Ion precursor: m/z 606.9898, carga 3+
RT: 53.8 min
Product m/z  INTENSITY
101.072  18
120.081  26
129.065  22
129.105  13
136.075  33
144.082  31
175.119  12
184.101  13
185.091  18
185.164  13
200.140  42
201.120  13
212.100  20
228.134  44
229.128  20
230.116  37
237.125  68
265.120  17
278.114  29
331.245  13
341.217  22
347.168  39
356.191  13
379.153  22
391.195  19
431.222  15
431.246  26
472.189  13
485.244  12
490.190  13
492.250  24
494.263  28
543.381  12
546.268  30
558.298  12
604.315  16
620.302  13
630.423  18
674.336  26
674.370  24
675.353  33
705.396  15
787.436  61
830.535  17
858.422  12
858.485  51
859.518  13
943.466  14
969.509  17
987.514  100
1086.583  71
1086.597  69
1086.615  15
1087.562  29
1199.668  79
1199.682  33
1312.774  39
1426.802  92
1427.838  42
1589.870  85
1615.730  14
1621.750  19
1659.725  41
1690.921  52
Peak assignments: y1 +R = 175.119, y4 +DQQ = 546.268, y5 +K = 674.370, y6 +L = 787.436, y7 +A = 858.485, y8 +E = 987.514, y8(2+) = 494.263, y9 +V = 1086.597, y10 +I = 1199.668, y11 +I = 1312.774, y12 +N = 1426.802, y13 +Y = 1589.870, y14 +T = 1690.921, b2 +GA = 129.065, b3 +T = 230.116, b6 +YNI = 620.302, y4-NH3(2+) = 265.120, y8-H2O = 969.509, y12-NH3(2+) = 705.396, b3-H2O = 212.100, b5-NH3 = 490.190, a2 = 101.072, internal-NI-CO = 200.140, internal-NI = 228.134, internal-YN = 278.114, internal-NII = 341.217, internal-YNI = 391.195, internal-TYNI = 492.250, immonium Y = 136.075
Candidate sequences: {"GATYNIIVEALKDQQR": 0.99}
Mods: none
Formula: C79H131N23O26
Calculated monoisotopic mass: 1817.9636 Da
Matched intensity: 58%
Cleavages seen: 12 of 15
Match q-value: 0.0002

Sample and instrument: Species in the dataset: Pan troglodytes and Pongo pygmaeus. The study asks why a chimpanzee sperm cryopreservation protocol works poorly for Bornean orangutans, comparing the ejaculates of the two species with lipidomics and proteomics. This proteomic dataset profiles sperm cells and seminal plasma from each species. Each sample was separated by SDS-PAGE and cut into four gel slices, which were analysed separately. Experimental condition: material: seminal plasma. The digest was prepared with trypsin. The mass spectrometer was Orbitrap Fusion.